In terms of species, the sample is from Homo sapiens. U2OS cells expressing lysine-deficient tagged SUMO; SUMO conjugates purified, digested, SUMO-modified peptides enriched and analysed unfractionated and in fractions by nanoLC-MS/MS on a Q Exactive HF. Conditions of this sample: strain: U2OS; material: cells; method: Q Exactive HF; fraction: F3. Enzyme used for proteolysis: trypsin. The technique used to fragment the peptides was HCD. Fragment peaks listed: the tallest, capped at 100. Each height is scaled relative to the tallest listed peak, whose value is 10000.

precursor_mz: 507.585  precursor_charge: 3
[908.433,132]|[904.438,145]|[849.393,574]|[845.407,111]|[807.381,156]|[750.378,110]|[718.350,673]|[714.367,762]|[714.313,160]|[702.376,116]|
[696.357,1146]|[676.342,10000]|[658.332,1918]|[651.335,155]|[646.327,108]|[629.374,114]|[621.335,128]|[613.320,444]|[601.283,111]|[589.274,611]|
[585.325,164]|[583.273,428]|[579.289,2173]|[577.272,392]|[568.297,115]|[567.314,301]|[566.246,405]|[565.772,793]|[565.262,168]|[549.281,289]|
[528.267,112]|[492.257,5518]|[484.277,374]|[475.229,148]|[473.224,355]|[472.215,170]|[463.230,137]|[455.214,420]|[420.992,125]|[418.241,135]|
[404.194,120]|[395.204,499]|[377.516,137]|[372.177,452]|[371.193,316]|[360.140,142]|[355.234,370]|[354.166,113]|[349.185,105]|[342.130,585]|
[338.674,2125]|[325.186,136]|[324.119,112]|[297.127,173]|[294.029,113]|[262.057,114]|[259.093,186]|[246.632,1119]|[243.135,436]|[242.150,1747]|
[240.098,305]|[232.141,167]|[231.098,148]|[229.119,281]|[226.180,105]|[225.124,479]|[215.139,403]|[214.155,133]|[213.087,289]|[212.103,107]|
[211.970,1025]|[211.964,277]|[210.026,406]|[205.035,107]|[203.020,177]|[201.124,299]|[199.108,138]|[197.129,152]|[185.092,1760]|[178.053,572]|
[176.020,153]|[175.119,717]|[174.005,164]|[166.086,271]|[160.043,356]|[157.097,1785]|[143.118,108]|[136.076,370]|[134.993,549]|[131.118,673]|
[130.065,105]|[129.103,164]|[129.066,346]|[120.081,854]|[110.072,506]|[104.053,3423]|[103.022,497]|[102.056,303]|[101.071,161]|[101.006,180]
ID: LQLEETMPSPYGR [99%]
Elemental formula: C66H105N17O22S
Explained intensity: 71%
Bond coverage: 11 of 12
Protein match: DNA topoisomerase 2-beta (TOP2B, Q02880)
Position in protein: 1228-1240
Protein's organism: Homo sapiens
Neutral mass: 1519.733 Da
Ion assignments:
immonium Q 101.07
immonium E 102.06
immonium M 104.05
immonium Y 136.08
internal PS-CO 157.10
y1 175.12
internal PS 185.09
internal ET-H2O 213.09
a2 214.16
internal LE-CO 215.14
b2-NH3 225.12
internal ET 231.10
y2 232.14
b2 242.15
internal LE 243.14
y4++ 246.63
internal EE 259.09
y6++ 338.67
internal EET-H2O 342.13
internal LEE-H2O 354.17
b3 355.23
internal EET 360.14
internal QLE 371.19
internal LEE 372.18
y3 395.20
y7++ 404.19
internal LEET 473.22
y4-NH3 475.23
b4 484.28
y4 492.26
y5 579.29
a5 585.33
b5 613.32
y6-H2O 658.33
y6 676.34
b6-H2O 696.36
b6 714.37
y7 807.38
b7 845.41
y8 908.43